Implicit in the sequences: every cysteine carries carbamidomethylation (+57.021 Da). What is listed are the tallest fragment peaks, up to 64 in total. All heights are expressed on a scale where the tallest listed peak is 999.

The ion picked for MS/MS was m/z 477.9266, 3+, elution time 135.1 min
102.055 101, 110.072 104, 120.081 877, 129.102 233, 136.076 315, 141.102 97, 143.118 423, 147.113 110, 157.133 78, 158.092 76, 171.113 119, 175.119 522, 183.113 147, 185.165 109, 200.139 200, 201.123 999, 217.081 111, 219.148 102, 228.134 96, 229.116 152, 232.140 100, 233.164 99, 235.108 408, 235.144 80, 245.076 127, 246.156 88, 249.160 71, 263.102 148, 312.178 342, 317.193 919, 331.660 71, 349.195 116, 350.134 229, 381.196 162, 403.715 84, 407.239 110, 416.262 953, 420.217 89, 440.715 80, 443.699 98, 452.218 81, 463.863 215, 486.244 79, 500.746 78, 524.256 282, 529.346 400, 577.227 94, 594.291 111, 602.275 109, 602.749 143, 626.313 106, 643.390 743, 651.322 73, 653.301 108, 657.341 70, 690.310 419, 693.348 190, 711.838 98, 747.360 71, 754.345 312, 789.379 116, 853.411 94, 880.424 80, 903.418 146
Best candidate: M[+15.9949]N[+0.9840]KADLVNLVAAR, probability 0.95
Modified residues: oxidation on M1 and deamidation on N2
Molecular formula: C60H106N18O20S
Calculated mass: 1430.7551 Da
Mass error: +2.0 ppm
Explained intensity: 35%
Cleavages seen: 8 of 12
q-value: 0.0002
Stretches of unproven order: M1-D5
Peak labels: y(1)-NH3 at 158.092; y(1) at 175.119; y(2) at 246.156; y(3) at 317.193; y(4) at 416.262; b(8)-NH3++ at 443.699; b(8)++ at 452.218; y(5) at 529.346; b(5) at 577.227; b(6)-CH4SO at 626.313; y(6) at 643.390; b(6) at 690.310; b(7) at 789.379; b(8) at 903.418

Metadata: Recorded for this sample: organism: Synechococcus; treatment: cyanophage infection. The peptides result from digestion with trypsin. Spectra from Q Exactive, fragmentation method HCD.